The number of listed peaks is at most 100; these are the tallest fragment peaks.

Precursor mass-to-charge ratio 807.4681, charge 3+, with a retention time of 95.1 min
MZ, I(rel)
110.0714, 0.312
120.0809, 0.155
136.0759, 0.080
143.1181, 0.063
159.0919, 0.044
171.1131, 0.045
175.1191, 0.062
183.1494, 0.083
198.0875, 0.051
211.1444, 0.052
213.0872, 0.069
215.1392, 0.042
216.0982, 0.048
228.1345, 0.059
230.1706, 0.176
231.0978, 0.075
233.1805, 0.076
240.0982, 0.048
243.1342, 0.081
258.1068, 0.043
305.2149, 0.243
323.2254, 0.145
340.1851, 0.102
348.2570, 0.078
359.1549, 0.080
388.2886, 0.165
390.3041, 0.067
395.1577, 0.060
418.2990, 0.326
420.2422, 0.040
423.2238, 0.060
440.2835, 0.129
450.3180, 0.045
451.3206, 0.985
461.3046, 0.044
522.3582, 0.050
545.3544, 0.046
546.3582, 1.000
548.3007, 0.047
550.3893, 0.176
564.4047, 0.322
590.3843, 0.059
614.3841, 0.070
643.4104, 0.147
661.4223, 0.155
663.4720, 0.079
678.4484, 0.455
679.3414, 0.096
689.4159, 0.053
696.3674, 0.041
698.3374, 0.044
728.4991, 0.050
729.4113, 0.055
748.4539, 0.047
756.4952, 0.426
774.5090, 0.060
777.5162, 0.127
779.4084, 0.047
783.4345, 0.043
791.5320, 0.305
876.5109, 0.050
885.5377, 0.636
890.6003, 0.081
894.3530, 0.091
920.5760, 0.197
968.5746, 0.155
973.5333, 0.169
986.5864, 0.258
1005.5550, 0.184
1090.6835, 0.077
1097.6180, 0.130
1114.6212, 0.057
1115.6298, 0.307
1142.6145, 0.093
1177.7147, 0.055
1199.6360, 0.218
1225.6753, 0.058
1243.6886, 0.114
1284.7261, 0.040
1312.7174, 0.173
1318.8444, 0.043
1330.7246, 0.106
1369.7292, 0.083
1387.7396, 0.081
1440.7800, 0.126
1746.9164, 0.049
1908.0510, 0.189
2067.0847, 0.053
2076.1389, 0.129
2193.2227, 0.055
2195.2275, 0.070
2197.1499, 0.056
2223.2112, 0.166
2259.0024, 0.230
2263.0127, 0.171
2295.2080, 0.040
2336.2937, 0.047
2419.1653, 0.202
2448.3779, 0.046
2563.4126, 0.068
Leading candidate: [TMTpro]-IQPLETEQSGLELNLK[TMTpro] (99%)
Calculated mass: 2419.3819 Da
Explained intensity: 59%
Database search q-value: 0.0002
Measured neutral mass: 2419.382 Da
Stretches of unproven order: none
Assigned peaks:
y1	451.32
y2	564.40
y3	678.45
y4	791.53
y5	920.58
y7	1090.68
y8	1177.71
b1	418.30
b2	546.36
b3	643.41
b4	756.50
b5	885.54
b6	986.59
b7	1115.63
b8	1243.69
b9	1330.72
b10	1387.74
y3-NH3	661.42
y4-NH3	774.51
b6-H2O	968.57
b7-H2O	1097.62
b8-H2O	1225.68
b9-H2O	1312.72
b10-H2O	1369.73
a1	390.30
a4	728.50
internal GL-CO	143.12
internal GL	171.11
internal PL-CO	183.15
internal QS-H2O	198.09
internal PL	211.14
internal ET-H2O	213.09
internal LE-CO	215.14
internal QS	216.10
internal LN	228.13
internal ET	231.10
internal EQ-H2O	240.10
internal LE	243.13
internal EQ	258.11
internal PLE	340.19
internal TEQ	359.15
internal PLETEQ	698.34
whole tag	305.21

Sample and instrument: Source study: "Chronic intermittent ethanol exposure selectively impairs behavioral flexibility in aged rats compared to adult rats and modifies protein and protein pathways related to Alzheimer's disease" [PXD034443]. Organism of origin: Rattus norvegicus. Sample details: material: hippocampus; time: young adult (8 weeks old at start); tmt mix: ethanol gavage and water gavage rats; fraction: 2. The sample was digested using trypsin. Measured on Q Exactive HF.